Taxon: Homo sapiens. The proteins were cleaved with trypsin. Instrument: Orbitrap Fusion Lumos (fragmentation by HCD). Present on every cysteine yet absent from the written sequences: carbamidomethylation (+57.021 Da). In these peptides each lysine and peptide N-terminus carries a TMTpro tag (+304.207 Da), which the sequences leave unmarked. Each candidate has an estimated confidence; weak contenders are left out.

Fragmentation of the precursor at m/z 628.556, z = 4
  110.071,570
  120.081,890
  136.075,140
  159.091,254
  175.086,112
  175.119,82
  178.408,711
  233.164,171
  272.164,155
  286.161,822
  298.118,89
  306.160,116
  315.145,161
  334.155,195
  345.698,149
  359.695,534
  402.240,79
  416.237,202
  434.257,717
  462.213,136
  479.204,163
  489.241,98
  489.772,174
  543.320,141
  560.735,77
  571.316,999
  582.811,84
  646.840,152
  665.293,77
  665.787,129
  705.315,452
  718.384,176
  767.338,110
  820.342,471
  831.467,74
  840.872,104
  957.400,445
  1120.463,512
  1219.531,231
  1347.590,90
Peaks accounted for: y1 +R = 175.119 | y4 +EGQ = 489.241 | y6 +SE = 705.315 | y7 +D = 820.342 | y8 +H = 957.400 | y8++ = 479.204 | y9 +Y = 1120.463 | y9++ = 560.735 | y10 +V = 1219.531 | y11 +Q = 1347.590 | y12++ +W = 767.338 | y13++ +F = 840.872 | b1 +E = 434.257 | b2 +H = 571.316 | b2++ = 286.161 | b3 +F = 718.384 | b3++ = 359.695 | b4 +I = 831.467 | b4++ = 416.237 | b5++ +F = 489.772 | b6++ +W = 582.811 | b7++ +Q = 646.840 | y11-H2O++ = 665.293 | y11-NH3++ = 665.787 | a2 = 543.320 | FW-CO internal = 306.160 | WQ internal = 315.145 | FW internal = 334.155 | FWQ internal = 462.213 | H immonium = 110.071 | F immonium = 120.081 | Y immonium = 136.075 | W immonium = 159.091
Peptide candidates:
- EHFIFWQVYHDSEEGQR	0.99
Mods: only the fixed ones | Calculated mass: 2510.1940 Da | Intensity explained: 87% | Backbone bonds with an ion: 13 of 16 | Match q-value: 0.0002 | From protein: UBX domain-containing protein 7 (UBXN7, O94888) | Protein's organism: Homo sapiens | Neutral mass: 2510.195 Da | Stretches of unproven order: S12-E13, E14-Q16